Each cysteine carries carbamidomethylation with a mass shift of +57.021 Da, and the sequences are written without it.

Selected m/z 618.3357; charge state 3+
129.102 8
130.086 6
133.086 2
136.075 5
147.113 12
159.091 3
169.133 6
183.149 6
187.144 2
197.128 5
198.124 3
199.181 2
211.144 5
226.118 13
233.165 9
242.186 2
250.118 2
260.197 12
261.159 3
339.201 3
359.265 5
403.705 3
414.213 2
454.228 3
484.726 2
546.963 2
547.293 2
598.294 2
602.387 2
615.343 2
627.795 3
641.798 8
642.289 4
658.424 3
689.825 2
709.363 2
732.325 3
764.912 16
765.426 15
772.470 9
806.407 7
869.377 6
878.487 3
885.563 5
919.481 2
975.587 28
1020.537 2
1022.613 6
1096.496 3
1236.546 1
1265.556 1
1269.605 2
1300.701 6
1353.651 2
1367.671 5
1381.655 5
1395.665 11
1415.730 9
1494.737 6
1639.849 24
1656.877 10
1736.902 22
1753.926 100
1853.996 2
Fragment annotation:
- y(1), 147.113
- y(2), 260.197
- y(3), 359.265
- y(5), 658.424
- y(6), 772.470
- y(7), 885.563
- y(8), 1022.613
- y(10), 1300.701
- y(11), 1415.730
- y(12)^2, 764.912
- y(13), 1656.877
- y(14), 1753.926
- b(2), 197.128
- b(8)^2, 484.726
- b(10)^2, 598.294
- b(11), 1381.655
- b(12), 1494.737
- y(1)-H2O, 129.102
- y(1)-NH3, 130.086
- y(2)-H2O, 242.186
- y(13)-NH3, 1639.849
- y(14)-NH3, 1736.902
- a(2), 169.133
- a(11), 1353.651
- int PQ-CO, 198.124
- int PQ, 226.118
- int PQL, 339.201
- int LNW, 414.213
- int PQLD, 454.228
- imm. Y, 136.075
- imm. W, 159.091
Suggested sequence: VPQLDYDHLNWLVLK [secure]
PTMs: none; Elemental formula: C88H133N21O23; Theoretical neutral mass: 1851.9883 Da; Mass error: -1.6 ppm; Bonds covered: 13 of 14; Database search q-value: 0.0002; Neutral mass: 1851.985 Da

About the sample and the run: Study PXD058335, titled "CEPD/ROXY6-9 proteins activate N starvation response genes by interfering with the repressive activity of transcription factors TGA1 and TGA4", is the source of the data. Species of origin: Arabidopsis thaliana. Experimental condition: strain: Col-0; material: root; treatment: biotin 150 µM, 1 h; extract: streptavidin pull-down of biotinylated proteins. The enzyme used for digestion was trypsin. Instrument: Q Exactive HF. Multiply charged fragments may be listed at their singly charged m/z, since the data were charge-deconvoluted.